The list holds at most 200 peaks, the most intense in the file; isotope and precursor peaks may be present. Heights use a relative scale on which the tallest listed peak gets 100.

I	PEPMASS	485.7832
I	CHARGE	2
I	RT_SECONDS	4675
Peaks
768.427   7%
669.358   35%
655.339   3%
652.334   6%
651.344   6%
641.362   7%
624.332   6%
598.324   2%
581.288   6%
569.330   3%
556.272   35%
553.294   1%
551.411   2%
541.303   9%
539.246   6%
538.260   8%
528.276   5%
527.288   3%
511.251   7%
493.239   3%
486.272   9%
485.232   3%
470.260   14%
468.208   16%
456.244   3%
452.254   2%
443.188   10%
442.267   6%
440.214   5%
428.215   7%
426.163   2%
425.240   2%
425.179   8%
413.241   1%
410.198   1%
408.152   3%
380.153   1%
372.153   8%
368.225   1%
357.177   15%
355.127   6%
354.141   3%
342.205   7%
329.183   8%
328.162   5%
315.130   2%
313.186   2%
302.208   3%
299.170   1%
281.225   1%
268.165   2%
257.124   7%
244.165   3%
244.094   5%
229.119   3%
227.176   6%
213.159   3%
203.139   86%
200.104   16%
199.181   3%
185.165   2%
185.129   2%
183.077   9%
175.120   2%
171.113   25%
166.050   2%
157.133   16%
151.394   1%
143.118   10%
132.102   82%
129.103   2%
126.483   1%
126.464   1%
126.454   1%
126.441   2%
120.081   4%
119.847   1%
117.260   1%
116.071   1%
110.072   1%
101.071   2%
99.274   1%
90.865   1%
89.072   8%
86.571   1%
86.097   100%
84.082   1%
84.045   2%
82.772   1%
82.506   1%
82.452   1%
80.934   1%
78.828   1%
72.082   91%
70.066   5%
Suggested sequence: AQGADLIVAL, probability 99%
Modified residues: none
Molecular formula: C43H75N11O14
Calculated monoisotopic mass: 969.5495 Da
Precursor error: +2.4 ppm
Backbone bonds with an ion: 8 of 9
Taxon: Sordaria macrospora
Neutral mass: 969.552 Da
Termini: one end was not made by the enzyme
Fragment assignments:
immonium L/I	86.097
immonium V	72.082
y2	203.139
y1	132.102
b6	556.272
b7	669.358
internal VA	171.113
b2	200.104
internal GADL	357.177
internal VA-CO	143.118
b5	443.188
b2-NH3	183.077
internal QGAD	372.153
b5-H2O	425.179
b6-H2O	538.260
a7	641.362
b3	257.124
internal DLI	342.205
b8	768.427
b7-NH3	652.334
b7-H2O	651.344
b6-NH3	539.246
internal LI	227.176
a6	528.276
internal GAD	244.094
b4	328.162
internal DL	229.119
internal LI-CO	199.181
internal IV	213.159
y3	302.208
immonium Q-NH3	84.045
internal IV-CO	185.165
b5-NH3	426.163
y2-H2O	185.129
immonium Q	101.071
internal ADLI	413.241

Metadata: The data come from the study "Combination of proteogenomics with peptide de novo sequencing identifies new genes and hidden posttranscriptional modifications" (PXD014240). The sample material stems from Sordaria macrospora. Enzymatic digestion was performed using trypsin.